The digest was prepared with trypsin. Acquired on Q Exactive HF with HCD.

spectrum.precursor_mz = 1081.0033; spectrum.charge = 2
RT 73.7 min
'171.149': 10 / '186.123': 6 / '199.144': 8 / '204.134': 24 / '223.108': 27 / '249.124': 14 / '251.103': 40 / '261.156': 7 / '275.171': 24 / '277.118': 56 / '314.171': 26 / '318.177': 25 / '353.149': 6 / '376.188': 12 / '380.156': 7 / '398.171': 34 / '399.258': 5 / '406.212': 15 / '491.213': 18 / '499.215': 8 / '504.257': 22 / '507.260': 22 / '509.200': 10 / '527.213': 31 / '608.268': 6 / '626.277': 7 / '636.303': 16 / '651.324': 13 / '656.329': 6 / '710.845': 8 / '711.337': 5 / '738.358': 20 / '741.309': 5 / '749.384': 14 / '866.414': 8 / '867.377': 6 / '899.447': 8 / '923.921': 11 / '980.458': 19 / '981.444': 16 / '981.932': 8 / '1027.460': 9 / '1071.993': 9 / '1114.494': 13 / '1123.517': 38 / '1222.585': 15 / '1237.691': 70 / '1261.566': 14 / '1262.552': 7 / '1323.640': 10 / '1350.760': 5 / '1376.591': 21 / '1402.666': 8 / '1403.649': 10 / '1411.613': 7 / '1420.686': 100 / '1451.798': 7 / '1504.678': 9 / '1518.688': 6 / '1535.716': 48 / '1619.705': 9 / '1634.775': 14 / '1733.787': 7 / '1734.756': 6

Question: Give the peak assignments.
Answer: y2 +GK = 204.13; y3 +G = 261.16; y4 +G = 318.18; y5 +W = 504.26; y6 +F = 651.32; y7 +S = 738.36; y8 +Q = 866.41; y9 +N = 980.46; y10 +E(+14.02) = 1123.52; y11 +V = 1222.59; y12 +T = 1323.64; y13 +P = 1420.69; y13++ = 710.85; y14 +D = 1535.72; y15 +V = 1634.78; b2 +SY = 251.10; b3 +F = 398.17; b4 +E = 527.21; b5 +V = 626.28; b6 +D = 741.31; y2-H2O = 186.12; y13-H2O = 1402.67; y13-NH3 = 1403.65; y14-NH3 = 1518.69; b3-H2O = 380.16; b4-H2O = 509.20; b5-H2O = 608.27; a2 = 223.11; a4 = 499.22; prec-H2O++ = 1071.99; internal-FE-CO = 249.12; internal-FE = 277.12; internal-FEV = 376.19; internal-FEVD = 491.21

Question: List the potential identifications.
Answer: SYFEVDPTVE(+14.02)NQSFWGGGK
Chance of being right: 90%

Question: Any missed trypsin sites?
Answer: No, none.

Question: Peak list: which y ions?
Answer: y2, y3, y4, y5, y6, y7, y8, y9, y10, y11, y12, y13, y14 and y15.